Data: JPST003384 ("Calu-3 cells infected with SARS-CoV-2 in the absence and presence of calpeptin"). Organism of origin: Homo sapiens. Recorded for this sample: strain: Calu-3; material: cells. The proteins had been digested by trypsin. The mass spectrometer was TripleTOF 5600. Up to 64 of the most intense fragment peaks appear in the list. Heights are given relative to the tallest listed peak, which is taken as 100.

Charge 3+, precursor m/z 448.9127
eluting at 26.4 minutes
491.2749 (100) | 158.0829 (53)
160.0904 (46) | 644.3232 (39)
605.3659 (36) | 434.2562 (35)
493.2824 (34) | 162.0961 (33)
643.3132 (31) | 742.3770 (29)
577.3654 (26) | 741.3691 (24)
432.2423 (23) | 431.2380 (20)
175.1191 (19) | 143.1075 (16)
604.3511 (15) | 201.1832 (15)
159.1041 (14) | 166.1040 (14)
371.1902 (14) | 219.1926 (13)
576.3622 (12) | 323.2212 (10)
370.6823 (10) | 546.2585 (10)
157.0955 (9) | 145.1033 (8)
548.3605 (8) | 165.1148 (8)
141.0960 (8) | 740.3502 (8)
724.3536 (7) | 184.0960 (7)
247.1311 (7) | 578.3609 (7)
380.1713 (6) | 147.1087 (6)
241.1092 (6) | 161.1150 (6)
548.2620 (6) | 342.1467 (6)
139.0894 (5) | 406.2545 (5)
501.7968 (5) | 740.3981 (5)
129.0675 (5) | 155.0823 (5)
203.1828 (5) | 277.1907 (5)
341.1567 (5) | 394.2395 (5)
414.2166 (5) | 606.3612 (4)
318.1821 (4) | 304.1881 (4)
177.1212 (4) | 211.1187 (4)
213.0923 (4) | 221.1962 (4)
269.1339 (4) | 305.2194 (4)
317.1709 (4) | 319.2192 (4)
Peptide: (itraq8)-EGIPPDQQR as its M+1 isotope (weak, 50%) / (itraq8)-EGLPPGWER (very weak, 35%)
Neutral mass: 1343.716 Da (M+1 peak)
Interpreted peaks (first sequence): 175.1191 y1, 370.6823 y6^2, 406.2545 a1, 414.2166 y3-17, 431.2380 y3, 434.2562 b1, 491.2749 b2, 546.2585 y4, 576.3622 a3, 577.3654 a3+i, 604.3511 b3, 643.3132 y5